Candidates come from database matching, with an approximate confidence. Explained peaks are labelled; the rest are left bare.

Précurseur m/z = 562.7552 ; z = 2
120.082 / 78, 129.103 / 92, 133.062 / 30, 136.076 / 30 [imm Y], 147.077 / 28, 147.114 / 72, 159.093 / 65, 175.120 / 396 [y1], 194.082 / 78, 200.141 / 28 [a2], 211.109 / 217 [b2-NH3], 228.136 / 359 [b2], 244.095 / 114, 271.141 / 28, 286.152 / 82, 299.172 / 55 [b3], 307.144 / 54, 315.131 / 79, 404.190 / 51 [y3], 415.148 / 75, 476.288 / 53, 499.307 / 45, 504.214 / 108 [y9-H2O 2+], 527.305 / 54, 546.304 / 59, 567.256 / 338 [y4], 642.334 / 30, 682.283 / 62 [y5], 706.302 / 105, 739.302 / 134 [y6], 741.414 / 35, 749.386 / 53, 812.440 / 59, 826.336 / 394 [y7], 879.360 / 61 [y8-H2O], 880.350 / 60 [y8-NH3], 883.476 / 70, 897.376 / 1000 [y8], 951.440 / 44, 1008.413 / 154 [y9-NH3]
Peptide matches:
1. VQASGDYNDR (confident, 99%)
Mods: none
Chemical formula: C45H69N15O19
Calculated mass: 1123.4894 Da
Error: +5.7 ppm
Intensity explained: 70%
Bonds covered: 7 of 9
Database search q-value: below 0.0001
Measured neutral mass: 1123.496 Da

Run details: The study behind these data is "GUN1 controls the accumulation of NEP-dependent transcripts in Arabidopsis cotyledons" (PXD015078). Species: Arabidopsis thaliana. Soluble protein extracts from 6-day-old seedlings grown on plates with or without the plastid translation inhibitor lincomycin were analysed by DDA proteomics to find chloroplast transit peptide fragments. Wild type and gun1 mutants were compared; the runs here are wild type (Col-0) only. Digestion was done with trypsin. Recorded on Q Exactive.